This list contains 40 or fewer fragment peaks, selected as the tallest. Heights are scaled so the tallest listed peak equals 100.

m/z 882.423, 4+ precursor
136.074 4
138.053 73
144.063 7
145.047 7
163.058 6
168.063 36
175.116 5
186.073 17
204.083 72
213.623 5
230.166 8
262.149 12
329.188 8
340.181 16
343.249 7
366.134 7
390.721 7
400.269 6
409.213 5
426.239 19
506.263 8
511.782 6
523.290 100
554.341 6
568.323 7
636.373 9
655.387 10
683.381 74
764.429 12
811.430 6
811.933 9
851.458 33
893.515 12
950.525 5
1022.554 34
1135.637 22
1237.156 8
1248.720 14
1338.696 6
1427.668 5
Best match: no confident match
Observed mass: 3525.663 Da

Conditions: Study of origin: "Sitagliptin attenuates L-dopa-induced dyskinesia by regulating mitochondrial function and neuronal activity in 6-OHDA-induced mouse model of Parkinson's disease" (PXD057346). The material is from Mus musculus. Sample conditions: run type: fraction series; material: striatum; mixed conditions: vehicle + L-dopa and sitagliptin + L-dopa; fraction: fraction 11. Protease used: trypsin. For these measurements the instrument was Orbitrap Exploris 240 and fragmentation was done by HCD.